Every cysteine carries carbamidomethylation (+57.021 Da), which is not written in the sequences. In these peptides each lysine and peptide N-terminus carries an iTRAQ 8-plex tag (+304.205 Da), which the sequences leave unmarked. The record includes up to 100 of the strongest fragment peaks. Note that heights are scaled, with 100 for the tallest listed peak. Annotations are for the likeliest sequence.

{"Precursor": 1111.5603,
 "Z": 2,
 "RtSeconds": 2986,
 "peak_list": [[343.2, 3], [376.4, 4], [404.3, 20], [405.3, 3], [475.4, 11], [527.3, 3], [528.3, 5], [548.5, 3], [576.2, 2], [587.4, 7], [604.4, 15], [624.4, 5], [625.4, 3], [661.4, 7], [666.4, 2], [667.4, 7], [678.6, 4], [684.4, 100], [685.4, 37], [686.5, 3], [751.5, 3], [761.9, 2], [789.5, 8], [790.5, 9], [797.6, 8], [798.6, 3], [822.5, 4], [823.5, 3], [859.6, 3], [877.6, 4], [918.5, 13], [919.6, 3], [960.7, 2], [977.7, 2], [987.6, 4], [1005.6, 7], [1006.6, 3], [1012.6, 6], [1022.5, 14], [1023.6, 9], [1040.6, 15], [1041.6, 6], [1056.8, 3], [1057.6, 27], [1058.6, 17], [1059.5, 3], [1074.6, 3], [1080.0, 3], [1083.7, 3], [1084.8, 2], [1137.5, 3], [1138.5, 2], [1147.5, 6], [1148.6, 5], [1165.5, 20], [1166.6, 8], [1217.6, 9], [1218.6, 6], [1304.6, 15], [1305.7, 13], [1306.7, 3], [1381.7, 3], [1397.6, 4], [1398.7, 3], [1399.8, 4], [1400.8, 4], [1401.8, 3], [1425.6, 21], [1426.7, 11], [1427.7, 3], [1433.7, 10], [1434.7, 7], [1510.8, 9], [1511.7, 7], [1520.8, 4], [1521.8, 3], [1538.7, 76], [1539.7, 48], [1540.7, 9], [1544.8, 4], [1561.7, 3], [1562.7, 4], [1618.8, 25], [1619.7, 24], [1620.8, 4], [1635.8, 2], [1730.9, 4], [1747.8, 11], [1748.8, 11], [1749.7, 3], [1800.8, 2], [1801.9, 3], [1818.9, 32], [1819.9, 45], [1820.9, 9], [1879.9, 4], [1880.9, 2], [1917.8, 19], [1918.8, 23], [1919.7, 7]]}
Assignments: 343.2 (y3), 376.4 (a1), 404.3 (b1), 405.3 (b1 isotope), 475.4 (b2), 587.4 (y5), 604.4 (b3), 661.4 (b4), 666.4 (y6-H2O), 667.4 (y6-NH3), 684.4 (y6), 685.4 (y6 isotope), 789.5 (b5), 797.6 (y7), 798.6 (y7 isotope), 918.5 (b6), 919.6 (b6 isotope), 960.7 (y8), 977.7 (a7), 987.6 (b7-H2O), 1005.6 (b7), 1006.6 (b7 isotope), 1040.6 (y9-NH3), 1041.6 (y9-NH3 isotope), 1057.6 (y9), 1058.6 (y9 isotope), 1137.5 (a8), 1147.5 (b8-H2O), 1165.5 (b8), 1166.6 (b8 isotope), 1217.6 (y10), 1218.6 (y10 isotope), 1304.6 (y11), 1305.7 (y11 isotope), 1397.6 (a10), 1425.6 (b10), 1426.7 (b10 isotope), 1433.7 (y12), 1434.7 (y12 isotope), 1510.8 (a11), 1520.8 (b11-H2O), 1538.7 (b11), 1539.7 (b11 isotope), 1544.8 (y13-NH3), 1561.7 (y13), 1618.8 (y14), 1619.7 (y14 isotope), 1635.8 (b12), 1747.8 (y15), 1748.8 (y15 isotope), 1800.8 (y16-H2O), 1801.9 (y16-NH3), 1818.9 (y16), 1879.9 (b14), 1880.9 (b14 isotope)
Putative peptide: VAEGQESCPYLPPFPAR
Confidence: very strong
Bonds covered: 13 of 16 | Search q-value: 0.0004 | Protein match: Large ribosomal subunit protein mL38 (Mrpl38, Q5PQN9) | Position in protein: 245-261 | Observed mass: 2221.106 Da

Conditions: Species of origin: Rattus rattus. Sample conditions: material: INS-1E insulinoma cells; strain: INS-1E. Digestion enzyme: trypsin. MS instrument: LTQ Orbitrap Velos | fragmentation: CID. Fragment masses are of low resolution, good to about 0.5 m/z.